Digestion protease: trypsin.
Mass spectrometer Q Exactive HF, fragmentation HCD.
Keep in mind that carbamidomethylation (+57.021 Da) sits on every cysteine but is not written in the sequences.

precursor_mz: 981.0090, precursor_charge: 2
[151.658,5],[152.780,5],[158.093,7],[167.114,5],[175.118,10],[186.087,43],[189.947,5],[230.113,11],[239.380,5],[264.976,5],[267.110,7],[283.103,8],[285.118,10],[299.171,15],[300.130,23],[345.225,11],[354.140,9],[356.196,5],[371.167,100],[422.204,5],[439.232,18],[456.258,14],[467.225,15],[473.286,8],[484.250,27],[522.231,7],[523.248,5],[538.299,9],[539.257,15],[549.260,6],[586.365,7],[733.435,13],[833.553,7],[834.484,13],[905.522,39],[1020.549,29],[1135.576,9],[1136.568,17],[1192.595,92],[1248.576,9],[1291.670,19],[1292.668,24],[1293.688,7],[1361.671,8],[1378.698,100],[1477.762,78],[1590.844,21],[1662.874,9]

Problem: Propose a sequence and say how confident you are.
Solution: NANAIVSVGDDATFLQAVR
Chance of being right: 0.99

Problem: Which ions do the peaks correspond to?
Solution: a_2 158.093, y_1 175.118, b_2 186.087, b_3-NH3 283.103, internal NAI 299.171, b_3 300.130, y_3 345.225, b_4-NH3 354.140, b_4 371.167, y_4-NH3 456.258, b_5-NH3 467.225, y_4 473.286, b_5 484.250, y_5 586.365, y_6 733.435, y_7 834.484, y_8 905.522, y_9 1020.549, y_10 1135.576, y_11 1192.595, y_12 1291.670, y_12 13C 1292.668, y_13-NH3 1361.671, y_13 1378.698, y_14 1477.762, y_15 1590.844

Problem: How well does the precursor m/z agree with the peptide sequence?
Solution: By calculation the m/z is 981.0080, which means an error of +1.0 ppm.